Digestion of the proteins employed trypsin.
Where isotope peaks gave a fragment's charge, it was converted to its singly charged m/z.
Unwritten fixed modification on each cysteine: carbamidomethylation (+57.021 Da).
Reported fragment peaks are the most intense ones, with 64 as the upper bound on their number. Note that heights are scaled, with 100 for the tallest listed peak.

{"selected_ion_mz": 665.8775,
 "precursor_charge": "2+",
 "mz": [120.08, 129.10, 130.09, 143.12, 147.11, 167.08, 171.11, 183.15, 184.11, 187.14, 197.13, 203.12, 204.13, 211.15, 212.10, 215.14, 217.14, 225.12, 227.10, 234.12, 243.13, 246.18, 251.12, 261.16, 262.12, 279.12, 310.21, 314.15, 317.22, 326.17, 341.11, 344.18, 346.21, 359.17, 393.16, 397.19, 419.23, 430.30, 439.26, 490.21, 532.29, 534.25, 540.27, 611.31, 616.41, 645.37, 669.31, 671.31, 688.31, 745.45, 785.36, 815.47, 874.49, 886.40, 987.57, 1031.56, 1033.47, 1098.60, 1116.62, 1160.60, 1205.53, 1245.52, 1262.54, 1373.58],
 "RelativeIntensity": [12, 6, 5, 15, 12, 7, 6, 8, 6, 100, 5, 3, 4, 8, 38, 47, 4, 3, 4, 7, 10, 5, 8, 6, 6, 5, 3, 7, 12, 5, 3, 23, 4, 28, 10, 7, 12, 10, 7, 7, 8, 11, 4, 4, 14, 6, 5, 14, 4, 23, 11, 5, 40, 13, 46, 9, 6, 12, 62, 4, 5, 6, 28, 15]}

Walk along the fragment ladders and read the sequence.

Taking the precursor at m/z 665.8775 with its charge of 2+, we get a neutral mass of 1329.740 Da.

y ions in order from the C-terminus, measured from water plus a proton (19.018):
y1 147.11: +128.09 = K
y2 246.18: +99.07 = V
y3 317.22: +71.04 = A
y4 430.30: +113.08 = L/I
y6 616.41: +186.11 = maybe S + V; order not shown
y7 745.45: +129.04 = E
y8 874.49: +129.04 = E
y9 987.57: +113.08 = L/I
y10 1116.62: +129.05 = E
Step from the final y ion to the whole peptide (MH+): 214.13 = maybe L/I + T; order not shown

b series from the N-terminal end, starting value H+ (1.007):
b2 215.14: +214.13 = maybe L/I + T; order not shown
b3 344.18: +129.04 = E

These singly charged ions give only part of the sequence: (214.13 Da)ELEE(186.11 Da)LAVK. L stands for leucine or isoleucine, which have the same mass.

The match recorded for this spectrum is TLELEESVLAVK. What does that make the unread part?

214.13: TL, 214.132 by calculation
186.11: SV, 186.100 by calculation
Total: 1329.739 Da calculated, 1329.740 Da from the precursor.

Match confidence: 0.99
Identified fragments: 187.14 is a2, 1116.62 is y10, 215.14 is b2, 987.57 is y9, 874.49 is y8, 344.18 is b3, 745.45 is y7, 143.12 is internal AV-CO, 616.41 is y6, 317.22 is y3, 1098.60 is y10-H2O, 147.11 is y1, 430.30 is y4, 243.13 is internal LE, 439.26 is b4-H2O, 129.10 is y1-H2O, 171.11 is internal AV, 326.17 is b3-H2O, 246.18 is y2, 197.13 is b2-H2O, 130.09 is y1-NH3, 225.12 is internal LE-H2O